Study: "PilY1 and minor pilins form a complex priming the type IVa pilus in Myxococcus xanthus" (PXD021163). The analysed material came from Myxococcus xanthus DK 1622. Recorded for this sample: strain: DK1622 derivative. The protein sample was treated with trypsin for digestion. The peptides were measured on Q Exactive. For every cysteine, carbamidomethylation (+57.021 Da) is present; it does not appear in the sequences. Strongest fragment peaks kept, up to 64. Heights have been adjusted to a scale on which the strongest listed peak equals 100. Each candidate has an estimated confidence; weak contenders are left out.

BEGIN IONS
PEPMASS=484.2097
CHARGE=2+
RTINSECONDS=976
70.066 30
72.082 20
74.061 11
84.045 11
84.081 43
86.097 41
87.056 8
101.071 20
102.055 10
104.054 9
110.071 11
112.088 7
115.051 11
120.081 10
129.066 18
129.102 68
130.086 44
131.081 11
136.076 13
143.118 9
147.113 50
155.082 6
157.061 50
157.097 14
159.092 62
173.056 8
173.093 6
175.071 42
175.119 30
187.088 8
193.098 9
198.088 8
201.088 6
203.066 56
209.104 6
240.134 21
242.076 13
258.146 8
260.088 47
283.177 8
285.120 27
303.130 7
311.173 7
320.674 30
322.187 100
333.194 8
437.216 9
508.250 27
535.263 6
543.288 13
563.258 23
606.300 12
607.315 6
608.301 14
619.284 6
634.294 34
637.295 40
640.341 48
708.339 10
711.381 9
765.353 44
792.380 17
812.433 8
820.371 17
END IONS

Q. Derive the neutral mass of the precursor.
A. 966.405 Da, from (m/z − 1.00728) × 2.

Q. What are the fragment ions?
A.
84.045 E-18 immonium
102.055 E immonium
112.088 R-17 immonium
120.081 F immonium
175.071 a2
175.119 y1
203.066 b2
242.076 b3-18
260.088 b3
322.187 y2
437.216 y3
508.250 y4
619.284 y5-18
637.295 y5
765.353 y7

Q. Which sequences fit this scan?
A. SDGAEADFR
Chance of being right: 99%

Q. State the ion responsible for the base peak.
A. m/z 322.187: y2, the last 2 residues (FR), charge 1+.